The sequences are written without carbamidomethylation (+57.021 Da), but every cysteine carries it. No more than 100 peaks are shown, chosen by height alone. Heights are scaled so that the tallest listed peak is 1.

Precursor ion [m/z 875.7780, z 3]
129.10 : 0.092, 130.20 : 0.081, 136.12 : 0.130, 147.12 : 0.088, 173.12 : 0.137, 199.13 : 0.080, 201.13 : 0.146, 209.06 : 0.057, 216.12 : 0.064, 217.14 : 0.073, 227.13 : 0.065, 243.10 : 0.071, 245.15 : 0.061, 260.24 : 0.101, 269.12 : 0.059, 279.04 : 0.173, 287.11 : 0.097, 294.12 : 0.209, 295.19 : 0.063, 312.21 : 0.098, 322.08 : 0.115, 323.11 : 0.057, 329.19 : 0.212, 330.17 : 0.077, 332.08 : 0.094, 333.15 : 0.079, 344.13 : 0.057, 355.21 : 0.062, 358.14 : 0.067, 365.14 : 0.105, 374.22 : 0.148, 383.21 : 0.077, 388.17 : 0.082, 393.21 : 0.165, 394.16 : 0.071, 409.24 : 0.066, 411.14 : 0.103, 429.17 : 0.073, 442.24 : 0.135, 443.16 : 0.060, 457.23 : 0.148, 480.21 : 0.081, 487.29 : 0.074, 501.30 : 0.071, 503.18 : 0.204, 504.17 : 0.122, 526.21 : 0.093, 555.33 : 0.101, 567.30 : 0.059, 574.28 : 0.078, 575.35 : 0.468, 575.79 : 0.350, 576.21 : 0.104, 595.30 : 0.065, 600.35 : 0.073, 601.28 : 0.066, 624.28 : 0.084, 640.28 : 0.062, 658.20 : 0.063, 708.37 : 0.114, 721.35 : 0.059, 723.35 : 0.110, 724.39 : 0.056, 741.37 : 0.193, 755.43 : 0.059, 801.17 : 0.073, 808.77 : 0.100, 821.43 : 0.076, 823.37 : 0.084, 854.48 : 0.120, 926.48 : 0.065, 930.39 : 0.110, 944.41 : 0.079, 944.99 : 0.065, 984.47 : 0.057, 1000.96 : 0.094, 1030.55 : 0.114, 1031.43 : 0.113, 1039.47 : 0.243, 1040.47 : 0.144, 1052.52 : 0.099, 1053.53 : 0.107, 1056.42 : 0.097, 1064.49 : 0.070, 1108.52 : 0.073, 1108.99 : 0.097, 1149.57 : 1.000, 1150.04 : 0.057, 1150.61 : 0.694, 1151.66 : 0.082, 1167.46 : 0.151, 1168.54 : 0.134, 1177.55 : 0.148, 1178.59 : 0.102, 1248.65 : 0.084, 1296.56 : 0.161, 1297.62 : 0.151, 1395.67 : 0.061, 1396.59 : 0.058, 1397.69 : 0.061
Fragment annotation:
y3 +QAR 374.22
y4 +I 487.29
y5 +H 624.28
y6 +V 723.35
y10 1039.47
y11 +Q 1167.46
y12 +E 1296.56
y13 +V 1395.67
y16+++ +ESL 575.79
b2 +SL 201.13
b3 +M 332.08
b5 +IE 574.28
b9 1030.55
y7-NH3 821.43
y11-H2O 1149.57
a2 173.12
y6 iso1 724.39
y10 iso1 1040.47
y11 iso1 1168.54
y12 iso1 1297.62
y13 iso1 1396.59
Proposed peptides:
1) SLMIEDVLESLVEQGGSDVHIQAR (99%)
Chemical formula: C111H185N31O40S
Calculated mass: 2624.3116 Da
Mass error: +0.2 ppm
Explained intensity: 30%
Source protein: Twitching motility protein (Tery_1747, Q114R7)
Order not shown by the fragments: S1-L2, I4-E5, D6-L8, S10-L11, G15-D18, Q22-R24

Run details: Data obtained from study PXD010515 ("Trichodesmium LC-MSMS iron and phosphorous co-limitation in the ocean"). Origin (species): Trichodesmium erythraeum IMS101. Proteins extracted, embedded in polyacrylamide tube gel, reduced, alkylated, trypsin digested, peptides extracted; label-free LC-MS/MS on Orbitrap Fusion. Recorded for this sample: strain: IMS101. Digestion protease: trypsin. MS instrument: Orbitrap Fusion. Fragment m/z values are accurate only to about 0.5.